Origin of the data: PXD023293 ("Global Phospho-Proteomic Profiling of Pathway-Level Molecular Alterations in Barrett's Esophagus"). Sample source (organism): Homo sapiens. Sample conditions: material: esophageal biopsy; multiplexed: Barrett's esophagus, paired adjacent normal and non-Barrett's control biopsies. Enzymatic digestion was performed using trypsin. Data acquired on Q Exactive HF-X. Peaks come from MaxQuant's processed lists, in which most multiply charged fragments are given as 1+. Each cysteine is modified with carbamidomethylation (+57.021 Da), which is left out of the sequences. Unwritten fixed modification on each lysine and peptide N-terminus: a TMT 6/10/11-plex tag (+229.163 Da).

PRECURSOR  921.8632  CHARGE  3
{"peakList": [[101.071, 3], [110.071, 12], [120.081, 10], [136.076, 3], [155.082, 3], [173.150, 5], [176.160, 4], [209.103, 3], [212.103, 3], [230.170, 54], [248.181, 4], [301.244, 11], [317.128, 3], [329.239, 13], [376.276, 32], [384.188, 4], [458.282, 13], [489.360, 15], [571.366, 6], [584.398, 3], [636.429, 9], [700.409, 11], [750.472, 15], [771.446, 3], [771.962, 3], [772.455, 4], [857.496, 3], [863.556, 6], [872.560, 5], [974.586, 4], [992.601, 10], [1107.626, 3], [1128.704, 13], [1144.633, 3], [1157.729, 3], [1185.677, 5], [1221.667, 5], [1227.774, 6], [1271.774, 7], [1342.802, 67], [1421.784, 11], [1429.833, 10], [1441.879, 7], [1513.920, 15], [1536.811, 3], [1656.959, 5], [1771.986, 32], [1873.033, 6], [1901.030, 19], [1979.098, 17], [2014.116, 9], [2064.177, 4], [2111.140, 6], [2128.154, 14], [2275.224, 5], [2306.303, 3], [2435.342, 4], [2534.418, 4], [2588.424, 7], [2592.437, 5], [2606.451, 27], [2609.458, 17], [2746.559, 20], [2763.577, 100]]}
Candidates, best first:
  VELEAKVDSLNDEINFLK (confident)
Modified residues: only the fixed ones | Formula: C116[13C]12H210N25[15N]3O38 | Theoretical neutral mass: 2762.5674 Da | Bond coverage: 17 of 17 | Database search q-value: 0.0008 | Protein match: Keratin, type II cytoskeletal 4 (KRT4, P19013) | Measured neutral mass: 2762.568 Da | Stretches of unproven order: none
Fragment annotation: y(1) 376.28, y(2) 489.36, y(3) 636.43, y(4) 750.47, y(5) 863.56, y(6) 992.60, y(7) 1107.63, y(8) 1221.67, y(10) 1421.78, y(11) 1536.81, y(14) 2064.18, y(16) 2306.30, y(17) 2435.34, b(1) 329.24, b(2) 458.28, b(3) 571.37, b(4) 700.41, b(5) 771.45, b(6) 1128.70, b(7) 1227.77, b(8) 1342.80, b(9) 1429.83, b(10)++ 771.96, b(11) 1656.96, b(12) 1771.99, b(13) 1901.03, b(14) 2014.12, b(15) 2128.15, b(16) 2275.22, y(6)-H2O 974.59, b(15)-NH3 2111.14, a(1) 301.24, a(13) 1873.03, precursor 2763.58, imm F 120.08, whole tag 230.17